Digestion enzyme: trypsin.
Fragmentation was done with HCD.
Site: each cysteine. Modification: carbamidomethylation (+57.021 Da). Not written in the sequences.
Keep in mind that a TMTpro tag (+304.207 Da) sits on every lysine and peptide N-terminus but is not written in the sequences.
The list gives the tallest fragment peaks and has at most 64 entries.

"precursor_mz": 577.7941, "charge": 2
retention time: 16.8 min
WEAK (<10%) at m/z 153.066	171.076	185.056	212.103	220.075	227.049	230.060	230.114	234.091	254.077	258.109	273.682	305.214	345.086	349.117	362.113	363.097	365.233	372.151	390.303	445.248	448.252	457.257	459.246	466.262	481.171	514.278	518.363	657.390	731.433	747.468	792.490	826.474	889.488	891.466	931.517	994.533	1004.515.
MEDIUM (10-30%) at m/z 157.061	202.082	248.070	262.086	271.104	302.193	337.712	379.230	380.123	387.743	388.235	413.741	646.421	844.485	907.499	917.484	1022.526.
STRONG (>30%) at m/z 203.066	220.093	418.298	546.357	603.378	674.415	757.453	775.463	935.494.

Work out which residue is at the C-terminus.
Asparagine (N).

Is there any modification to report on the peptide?
No.

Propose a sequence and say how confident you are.
LQGATCSN (99%)

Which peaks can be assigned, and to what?
- 674.415: b4
- 775.463: b5
- 603.378: b3
- 220.093: y2
- 546.357: b2
- 418.298: b1
- 935.494: b6
- 203.066: y2-17
- 757.453: b5-18
- 380.123: y3
- 646.421: a4
- 907.499: a6
- 262.086: int TC
- 248.070: int CS
- 1022.526: b7
- 917.484: b6-18
- 202.082: y2-18
- 747.468: a5
- 220.075: int CS-28
- 390.303: a1
- 212.103: int GAT-18
- 362.113: y3-18
- 481.171: y4
- 305.214: cleaved tag
- 363.097: y3-17
- 349.117: int TCS
- 1004.515: b7-18
- 994.533: a7
- 657.390: b4-17
- 234.091: int TC-28
- 230.114: int GAT
- 518.363: a2
- 230.060: int CS-18

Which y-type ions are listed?
y2, y3 and y4.

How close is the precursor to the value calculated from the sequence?
A theoretical m/z of 577.7934 puts the error at +1.2 ppm.